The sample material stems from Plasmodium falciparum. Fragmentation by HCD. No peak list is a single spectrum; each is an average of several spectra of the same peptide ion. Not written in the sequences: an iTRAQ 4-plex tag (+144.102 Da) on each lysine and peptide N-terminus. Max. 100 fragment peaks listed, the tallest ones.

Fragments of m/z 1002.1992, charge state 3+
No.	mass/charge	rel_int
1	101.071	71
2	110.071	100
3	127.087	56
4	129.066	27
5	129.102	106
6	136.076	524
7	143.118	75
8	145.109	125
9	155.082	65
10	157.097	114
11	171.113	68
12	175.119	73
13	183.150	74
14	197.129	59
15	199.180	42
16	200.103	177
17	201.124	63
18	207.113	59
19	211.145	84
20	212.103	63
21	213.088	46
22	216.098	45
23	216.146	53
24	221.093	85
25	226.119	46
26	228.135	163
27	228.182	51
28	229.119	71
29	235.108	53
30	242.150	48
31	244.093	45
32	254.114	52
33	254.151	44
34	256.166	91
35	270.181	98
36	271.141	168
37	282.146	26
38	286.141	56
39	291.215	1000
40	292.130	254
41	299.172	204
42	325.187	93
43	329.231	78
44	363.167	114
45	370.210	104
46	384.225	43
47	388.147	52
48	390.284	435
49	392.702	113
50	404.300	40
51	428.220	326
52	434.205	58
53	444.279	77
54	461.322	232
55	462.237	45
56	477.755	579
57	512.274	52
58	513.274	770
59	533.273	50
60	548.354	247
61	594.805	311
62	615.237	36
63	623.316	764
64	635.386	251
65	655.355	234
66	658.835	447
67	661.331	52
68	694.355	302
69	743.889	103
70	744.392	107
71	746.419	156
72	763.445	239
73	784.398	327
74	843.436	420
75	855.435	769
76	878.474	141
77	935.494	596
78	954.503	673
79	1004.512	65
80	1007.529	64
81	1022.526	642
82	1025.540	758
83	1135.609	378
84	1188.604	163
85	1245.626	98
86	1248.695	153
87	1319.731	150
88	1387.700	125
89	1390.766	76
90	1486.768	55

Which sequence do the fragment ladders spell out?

The precursor has m/z 1002.1992 and charge 3+, which gives a neutral mass of 3003.576 Da.

y ladder as read from the C-terminus, with water plus a proton (19.018) as the base:
y1 291.215: +272.197 = K(+144.10)
y2 390.284: +99.069 = V
y3 461.322: +71.038 = A
y4 548.354: +87.032 = S
y5 635.386: +87.032 = S
y6 763.445: +128.059 = Q
y7 878.474: +115.029 = D
y8 935.494: +57.020 = G
y9 1022.526: +87.032 = S
y10 1135.609: +113.083 = L/I
y11 1248.695: +113.086 = L/I
y12 1319.731: +71.036 = A
y13 1390.766: +71.035 = A
Step from the final y ion to the whole peptide (MH+): 1613.82 = an unresolved gap

b-ion ladder, read starting at the N-terminus, from a single proton (1.007):
b1 216.146: +215.139 = A with the terminal +144.10
b2 329.231: +113.085 = L/I
b? 655.355: +326.124 = tentatively Y + Y
b? 784.398: +129.043 = E
b? 855.435: +71.037 = A
b? 954.503: +99.068 = V
b? 1025.540: +71.037 = A
b? 1188.604: +163.064 = Y
b? 1245.626: +57.022 = G
b? 1387.700: +142.074 = tentatively A + A
b? 1486.768: +99.068 = V

From b 1486.768, y 1390.766 and the neutral mass: 128.06 = Q

Sequence with mass gaps: AL[326.124]EAVAYG[142.074]VQAALLSGDQSSAVK. Leu and Ile weigh the same, so both are written L.

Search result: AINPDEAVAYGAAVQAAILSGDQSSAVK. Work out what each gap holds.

326.124 Da is NPD, whose residues add up to 326.123.
142.074 Da is AA, whose residues add up to 142.074.
The whole peptide comes to 3003.576 Da, against 3003.576 measured.

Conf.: near certain
Peak annotations:
- 101.071: immonium Q
- 129.066: internal GA
- 136.076: immonium Y
- 143.118: internal AV-CO
- 145.109: cleaved tag
- 171.113: internal AV
- 200.103: internal QA
- 201.124: internal LS
- 207.113: internal AY-CO
- 212.103: internal NP
- 213.088: internal PD
- 216.098: internal QS
- 216.146: b1
- 221.093: internal YG
- 228.135: internal IN
- 235.108: internal AY
- 242.150: internal AVA
- 244.093: internal DQ
- 256.166: internal AAI
- 271.141: internal QAA
- 291.215: y1
- 292.130: internal AYG
- 299.172: internal AVQ
- 325.187: internal INP
- 329.231: b2
- 363.167: internal AYGA
- 370.210: internal AAVQ
- 384.225: internal QAAI
- 388.147: internal SGDQ
- 390.284: y2
- 461.322: y3
- 548.354: y4
- 635.386: y5
- 655.355: b5
- 746.419: y6-NH3
- 763.445: y6
- 784.398: b6
- 855.435: b7
- 878.474: y7
- 935.494: y8
- 954.503: b8
- 1004.512: y9-H2O
- 1007.529: b9-H2O
- 1022.526: y9
- 1025.540: b9
- 1135.609: y10
- 1188.604: b10
- 1245.626: b11
- 1248.695: y11
- 1319.731: y12
- 1387.700: b13
- 1390.766: y13
- 1486.768: b14